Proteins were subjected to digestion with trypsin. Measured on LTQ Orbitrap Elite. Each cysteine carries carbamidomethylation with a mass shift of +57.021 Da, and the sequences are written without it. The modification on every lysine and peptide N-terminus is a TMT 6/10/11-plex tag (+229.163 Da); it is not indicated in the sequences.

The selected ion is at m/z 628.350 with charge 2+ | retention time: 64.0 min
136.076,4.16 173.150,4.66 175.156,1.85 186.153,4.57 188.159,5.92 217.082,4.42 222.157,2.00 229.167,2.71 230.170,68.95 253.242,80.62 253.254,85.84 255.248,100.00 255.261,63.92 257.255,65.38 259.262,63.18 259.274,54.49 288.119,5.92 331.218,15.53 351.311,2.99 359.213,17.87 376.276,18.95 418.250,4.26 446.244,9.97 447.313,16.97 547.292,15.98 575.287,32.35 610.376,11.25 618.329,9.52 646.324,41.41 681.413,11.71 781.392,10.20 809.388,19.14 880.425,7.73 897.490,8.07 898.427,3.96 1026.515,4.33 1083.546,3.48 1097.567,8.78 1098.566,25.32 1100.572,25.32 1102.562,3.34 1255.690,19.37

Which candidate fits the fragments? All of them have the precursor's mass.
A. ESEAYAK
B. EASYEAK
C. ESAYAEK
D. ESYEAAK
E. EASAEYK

Best fit: A

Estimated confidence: high
What each peak is: 376.276 = y1+, 447.313 = y2+, 610.376 = y3+, 681.413 = y4+, 897.490 = y6+, 359.213 = b1+, 446.244 = b2+, 575.287 = b3+, 646.324 = b4+, 809.388 = b5+, 880.425 = b6+, 331.218 = a1+, 418.250 = a2+, 547.292 = a3+, 618.329 = a4+, 781.392 = a5+, 1255.690 = p+, 288.119 = int(SEA), 136.076 = imm. Y, 230.170 = whole tag